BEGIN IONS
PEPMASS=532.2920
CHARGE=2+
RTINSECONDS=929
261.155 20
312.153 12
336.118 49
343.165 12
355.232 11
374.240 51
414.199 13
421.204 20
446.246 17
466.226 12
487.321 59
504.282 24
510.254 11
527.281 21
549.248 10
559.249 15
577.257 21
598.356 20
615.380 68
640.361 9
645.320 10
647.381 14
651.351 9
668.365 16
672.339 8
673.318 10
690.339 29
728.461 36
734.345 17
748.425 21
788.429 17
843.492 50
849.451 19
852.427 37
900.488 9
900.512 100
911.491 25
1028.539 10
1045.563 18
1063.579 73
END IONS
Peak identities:
- 261.16: y2
- 374.24: y3
- 487.32: y4
- 615.38: y5
- 728.46: y6
- 843.49: y7
- 900.51: y8
- 336.12: b3
- 577.26: b5
- 690.34: b6
- 598.36: y5-NH3
- 559.25: b5-H2O
- 672.34: b6-H2O
- 673.32: b6-NH3
- 1063.58: prec
- 355.23: int LQI
- 414.20: int GDLQ
Best candidate: YGDLQILNK (confidence 99%)
Mods: none; Formula: C48H78N12O15; Error: -1.4 ppm; Intensity explained: 63%; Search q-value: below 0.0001; Neutral mass: 1062.569 Da

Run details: organism=Saccharomyces cerevisiae. Sample conditions: strain: BY4741; material: isolated vacuoles; genotype: vps35 deletion; time: stationary phase. The sample was digested using trypsin. Instrument used: timsTOF Pro.